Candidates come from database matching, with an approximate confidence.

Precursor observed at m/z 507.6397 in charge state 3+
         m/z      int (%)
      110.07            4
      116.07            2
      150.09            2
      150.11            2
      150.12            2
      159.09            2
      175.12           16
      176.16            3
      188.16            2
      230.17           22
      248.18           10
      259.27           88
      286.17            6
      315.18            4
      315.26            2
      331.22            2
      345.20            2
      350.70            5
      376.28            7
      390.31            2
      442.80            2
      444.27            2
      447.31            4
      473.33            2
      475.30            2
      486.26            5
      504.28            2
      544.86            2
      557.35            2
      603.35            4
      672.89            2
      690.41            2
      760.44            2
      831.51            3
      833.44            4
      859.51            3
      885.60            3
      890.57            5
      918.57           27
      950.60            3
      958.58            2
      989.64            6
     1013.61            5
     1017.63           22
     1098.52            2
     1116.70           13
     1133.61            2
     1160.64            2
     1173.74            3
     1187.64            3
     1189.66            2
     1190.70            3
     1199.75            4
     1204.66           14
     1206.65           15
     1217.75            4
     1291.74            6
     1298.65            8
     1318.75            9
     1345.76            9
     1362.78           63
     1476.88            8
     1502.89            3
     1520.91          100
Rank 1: [+229.1629]-TK[+229.1629]TEVVTER (confident, 99%)
Modified residues: a TMT 6/10/11-plex tag on the N-terminus and a TMT 6/10/11-plex tag on K2 | Elemental formula: C60[13C]8H119N15[15N]2O21 | Monoisotopic mass: 1519.8976 Da | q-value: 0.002 | Protein's organism: Bacillus subtilis | Observed mass: 1519.897 Da | Termini: one end was not made by the enzyme | Order taken from the database: T3-E4
Interpreted peaks:
y1 175.12
y4 504.28
y5 603.35
y7 833.44
y8 1190.70
b1 331.22
b4 918.57
b5 1017.63
b6 1116.70
b7 1217.75
y4-H2O 486.26
b7-H2O 1199.75
a4 890.57
a5 989.64
precursor 1520.91
intact tag 230.17

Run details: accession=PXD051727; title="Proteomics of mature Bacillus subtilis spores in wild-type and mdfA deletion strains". Species: Bacillus subtilis PY79. Sample conditions: strain: PY79; material: mature spores; extract: high pH reversed-phase peptide fraction; fraction: 5. Enzymatic digestion was performed using trypsin. MS/MS acquired on Orbitrap Fusion.